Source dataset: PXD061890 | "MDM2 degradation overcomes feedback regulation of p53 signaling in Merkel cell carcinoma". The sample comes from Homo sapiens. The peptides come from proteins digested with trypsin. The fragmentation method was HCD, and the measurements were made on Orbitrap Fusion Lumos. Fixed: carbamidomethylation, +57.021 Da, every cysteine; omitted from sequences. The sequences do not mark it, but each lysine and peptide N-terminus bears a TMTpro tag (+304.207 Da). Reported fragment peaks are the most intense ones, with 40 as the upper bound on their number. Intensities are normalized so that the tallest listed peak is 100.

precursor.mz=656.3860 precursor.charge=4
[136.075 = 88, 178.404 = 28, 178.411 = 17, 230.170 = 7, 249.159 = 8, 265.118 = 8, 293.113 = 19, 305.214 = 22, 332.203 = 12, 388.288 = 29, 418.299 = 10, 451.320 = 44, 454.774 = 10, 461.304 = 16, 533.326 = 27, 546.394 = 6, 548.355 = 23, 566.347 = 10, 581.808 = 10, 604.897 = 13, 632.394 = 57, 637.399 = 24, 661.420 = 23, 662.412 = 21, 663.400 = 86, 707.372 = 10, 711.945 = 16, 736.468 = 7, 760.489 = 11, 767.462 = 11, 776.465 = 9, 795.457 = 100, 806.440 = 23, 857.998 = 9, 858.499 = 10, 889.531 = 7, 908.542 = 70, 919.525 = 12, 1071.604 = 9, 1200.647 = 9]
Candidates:
1) IDVYLYEVDIKPDK (99%)
Chemical formula: C104[13C]21H199N19[15N]6O34
Bonds covered: 13 of 13
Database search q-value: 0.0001
Protein match: Protein argonaute-3 (AGO3, Q9H9G7)
Protein's organism: Homo sapiens
Observed mass: 2621.515 Da
Stretches of unproven order: none
What each peak is: 136.075: imm(Y), 265.118: YE-CO internal, 293.113: YE internal, 305.214: intact tag, 332.203: y3 2+, 418.299: b1, 451.320: y1, 533.326: b2, 546.394: IK internal, 548.355: y4 2+, 566.347: y2, 604.897: y5 2+, 632.394: b3, 661.420: DIK internal, 662.412: y6 2+, 663.400: y3, 711.945: y7 2+, 760.489: VDIK internal, 767.462: y8-H2O 2+, 776.465: y8 2+, 795.457: b4, 857.998: y9 2+, 858.499: y9 2+ isotope, 908.542: b5, 1071.604: b6, 1200.647: b7
Probable co-eluting peptide: ICEVINEAVWK, charge 3, m/z 657.04; its peaks: 637.399: y2, 707.372: b3, 736.468: y3, 806.440: b4, 919.525: b5